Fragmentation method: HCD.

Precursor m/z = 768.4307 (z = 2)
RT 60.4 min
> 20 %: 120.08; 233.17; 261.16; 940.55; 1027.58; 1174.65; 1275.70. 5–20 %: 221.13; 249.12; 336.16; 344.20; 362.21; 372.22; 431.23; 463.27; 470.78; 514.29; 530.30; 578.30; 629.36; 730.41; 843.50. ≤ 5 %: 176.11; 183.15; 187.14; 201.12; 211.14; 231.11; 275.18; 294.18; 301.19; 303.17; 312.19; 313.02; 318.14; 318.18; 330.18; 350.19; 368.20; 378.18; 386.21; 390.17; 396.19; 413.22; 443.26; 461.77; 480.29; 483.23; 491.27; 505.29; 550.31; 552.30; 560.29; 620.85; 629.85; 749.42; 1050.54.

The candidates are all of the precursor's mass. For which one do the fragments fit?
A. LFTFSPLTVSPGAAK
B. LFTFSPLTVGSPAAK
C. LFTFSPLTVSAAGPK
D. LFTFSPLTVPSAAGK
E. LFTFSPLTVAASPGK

C fits best.

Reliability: 99%
Marked peaks: 940.55 [y10], 1027.58 [y11], 233.17 [a2], 261.16 [b2], 1275.70 [y13], 1174.65 [y12], 120.08 [Imm-F], 344.20 [b3-H2O], 730.41 [y8], 362.21 [b3], 530.30 [y6], 470.78 [y10++], 249.12 [FT internal], 629.36 [y7], 221.13 [FT-CO internal], 336.16 [TFS internal], 372.22 [y4], 843.50 [y9], 578.30 [b5-H2O], 514.29 [y11++], 505.29 [y11-H2O++], 301.19 [y3], 443.26 [y5], 318.14 [TFS-H2O internal], 231.11 [FT-H2O internal], 491.27 [b4-H2O], 378.18 [FTF-H2O internal], 483.23 [FTFS internal], 294.18 [PLT-H2O internal], 211.14 [PL internal], 183.15 [PL-CO internal], 396.19 [FTF internal], 461.77 [y10-H2O++], 312.19 [PLT internal], 201.12 [TV internal]